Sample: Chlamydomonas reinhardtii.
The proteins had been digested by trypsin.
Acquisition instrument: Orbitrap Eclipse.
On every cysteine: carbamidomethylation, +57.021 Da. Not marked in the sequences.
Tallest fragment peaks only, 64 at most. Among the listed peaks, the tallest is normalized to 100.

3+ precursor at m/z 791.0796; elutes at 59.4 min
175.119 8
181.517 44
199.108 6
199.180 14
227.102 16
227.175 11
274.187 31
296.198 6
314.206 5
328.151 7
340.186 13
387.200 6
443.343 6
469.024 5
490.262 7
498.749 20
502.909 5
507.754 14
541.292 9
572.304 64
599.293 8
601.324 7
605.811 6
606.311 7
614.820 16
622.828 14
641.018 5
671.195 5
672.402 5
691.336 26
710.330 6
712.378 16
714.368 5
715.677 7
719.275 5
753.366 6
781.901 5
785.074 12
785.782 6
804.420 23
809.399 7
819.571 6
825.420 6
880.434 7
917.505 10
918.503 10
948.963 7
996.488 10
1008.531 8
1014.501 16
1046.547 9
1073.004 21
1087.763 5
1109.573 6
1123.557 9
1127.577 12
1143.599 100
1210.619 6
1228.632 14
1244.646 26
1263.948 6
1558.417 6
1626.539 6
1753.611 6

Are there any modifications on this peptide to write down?
None to report.

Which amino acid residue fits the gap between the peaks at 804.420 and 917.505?
Observed 113.085, residue mass 113.084, matched to leucine or isoleucine (L/I).

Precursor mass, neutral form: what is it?
2370.217 Da [(m/z − 1.00728) × 3].

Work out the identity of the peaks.
y1 (175.119); y2 (274.187); y4 (490.262); y6 (691.336); y7 (804.420); y8 (917.505); y9 (1046.547); y10 (1143.599); y10(2+) (572.304); y11 (1244.646); y11(2+) (622.828); b5 (599.293); b6 (712.378); b9 (1014.501); b9(2+) (507.754); b10 (1127.577); b11 (1228.632); b11(2+) (614.820); b9-18 (996.488); b9-18(2+) (498.749); b10-18 (1109.573); b11-18 (1210.619); b11-18(2+) (605.811); b11-17(2+) (606.311); precursor-18(3+) (785.074); internal TP (199.108); internal LL-28 (199.180); internal PE (227.102); internal LL (227.175); internal LLS-18 (296.198); internal LLS (314.206); internal TPE (328.151); internal PEL (340.186); y8 13C (918.503)

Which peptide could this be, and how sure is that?
1) FSHNLLSNTLTPELINSTDVR [99%]

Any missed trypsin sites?
None present.

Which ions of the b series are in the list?
b5, b6, b9, b10 and b11.

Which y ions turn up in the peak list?
y1, y2, y4, y6, y7, y8, y9, y10 and y11.

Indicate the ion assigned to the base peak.
mz=1143.599; ion=y10; description=the last 10 residues (PELINSTDVR), charge 1+